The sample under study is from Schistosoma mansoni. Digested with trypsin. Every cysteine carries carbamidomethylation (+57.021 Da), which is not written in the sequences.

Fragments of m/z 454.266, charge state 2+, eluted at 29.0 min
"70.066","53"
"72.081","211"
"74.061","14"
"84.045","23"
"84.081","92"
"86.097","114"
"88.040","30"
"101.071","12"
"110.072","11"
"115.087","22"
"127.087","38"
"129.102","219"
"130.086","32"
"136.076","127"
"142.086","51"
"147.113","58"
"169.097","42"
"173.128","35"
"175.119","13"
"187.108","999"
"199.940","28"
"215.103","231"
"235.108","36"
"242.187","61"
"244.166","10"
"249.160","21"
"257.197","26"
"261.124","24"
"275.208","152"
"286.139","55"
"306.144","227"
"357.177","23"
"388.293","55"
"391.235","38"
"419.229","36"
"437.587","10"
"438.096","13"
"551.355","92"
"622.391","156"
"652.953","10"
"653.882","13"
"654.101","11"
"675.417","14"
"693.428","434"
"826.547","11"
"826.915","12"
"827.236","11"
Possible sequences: {"DVAAYIKK": 0.99}
Intensity explained: 86%
Precursor neutral mass: 906.517 Da
Residues whose order the peaks leave open: D1-V2
Fragment ions:
  147.113 y1
  275.208 y2
  388.293 y3
  551.355 y4
  622.391 y5
  693.428 y6
  215.103 b2
  286.139 b3
  357.177 b4
  129.102 y1-H2O
  130.086 y1-NH3
  257.197 y2-H2O
  88.040 a1
  187.108 a2
  235.108 int AY
  242.187 int IK
  306.144 int AAY
  419.229 int AAYI
  72.081 imm(V)
  84.081 imm(K-NH3)
  86.097 imm(L/I)
  136.076 imm(Y)